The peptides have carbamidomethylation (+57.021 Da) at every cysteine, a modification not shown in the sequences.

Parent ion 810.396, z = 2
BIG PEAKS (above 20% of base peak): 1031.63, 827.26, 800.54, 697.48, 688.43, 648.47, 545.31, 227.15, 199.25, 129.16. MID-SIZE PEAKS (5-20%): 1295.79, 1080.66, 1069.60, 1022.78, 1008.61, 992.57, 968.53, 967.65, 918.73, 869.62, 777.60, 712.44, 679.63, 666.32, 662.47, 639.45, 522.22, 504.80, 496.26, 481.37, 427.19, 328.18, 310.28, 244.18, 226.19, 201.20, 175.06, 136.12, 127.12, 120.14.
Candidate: LLPETVS[Phospho]PSAPSWR (very high)
Modified residues: phosphorylation on S7 | Molecular formula: C70H111N18O24P | Calculated monoisotopic mass: 1618.7756 Da | Intensity explained: 47% | Source protein: Chromobox protein homolog 6 (CBX6, O95503) | Organism: Homo sapiens | Neutral mass: 1618.777 Da
Ions assigned: y1 at 175.06, a2 at 199.25, b2 at 227.15, y4 at 545.31, y12-H3PO4 2+ at 648.47, y12-H2O 2+ at 688.43, y12 2+ at 697.48, y7 at 800.54, y8-H3PO4 at 869.62, y8 at 967.65, y10-H3PO4 at 1069.60, y12-H3PO4 at 1295.79

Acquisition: Taxon: Homo sapiens. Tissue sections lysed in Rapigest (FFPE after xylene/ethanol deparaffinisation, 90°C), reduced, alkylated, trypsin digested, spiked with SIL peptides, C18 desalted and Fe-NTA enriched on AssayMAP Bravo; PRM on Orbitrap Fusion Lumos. Experimental condition: material: fresh frozen brain tissue; clinical group: glioblastoma multiforme. Acquired on Orbitrap Fusion Lumos. The fragment scans are low resolution (about ±0.5 m/z).